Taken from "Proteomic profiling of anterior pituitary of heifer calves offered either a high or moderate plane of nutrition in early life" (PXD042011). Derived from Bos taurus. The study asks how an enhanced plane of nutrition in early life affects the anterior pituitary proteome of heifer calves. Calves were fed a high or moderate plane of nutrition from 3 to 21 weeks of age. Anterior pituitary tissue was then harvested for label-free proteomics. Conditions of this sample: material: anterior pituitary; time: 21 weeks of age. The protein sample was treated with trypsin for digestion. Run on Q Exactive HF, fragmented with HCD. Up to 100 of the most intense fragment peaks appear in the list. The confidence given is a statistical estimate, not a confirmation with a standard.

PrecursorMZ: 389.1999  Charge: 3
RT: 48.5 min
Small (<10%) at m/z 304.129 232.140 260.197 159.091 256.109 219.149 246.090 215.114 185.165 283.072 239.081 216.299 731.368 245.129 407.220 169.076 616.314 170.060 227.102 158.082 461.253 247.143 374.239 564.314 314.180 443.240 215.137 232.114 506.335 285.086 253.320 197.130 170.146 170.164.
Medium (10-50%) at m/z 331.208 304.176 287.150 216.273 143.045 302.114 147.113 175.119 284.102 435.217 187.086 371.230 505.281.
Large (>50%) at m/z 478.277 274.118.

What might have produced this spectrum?
FRMPEMNIK
Match confidence: almost certain, 99%
Also possible: nothing close

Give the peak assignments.
y(1)+ +K 147.113, y(2)+ +I 260.197, y(3)+ +N 374.239, y(4)+ +M 505.281, y(6)+ +PE 731.368, b(2)+ +FR 304.176, b(3)+ +M 435.217, y(5)-H2O+ 616.314, b(2)-NH3+ 287.150, a(3)+ 407.220

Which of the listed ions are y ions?
y1, y2, y3, y4 and y6.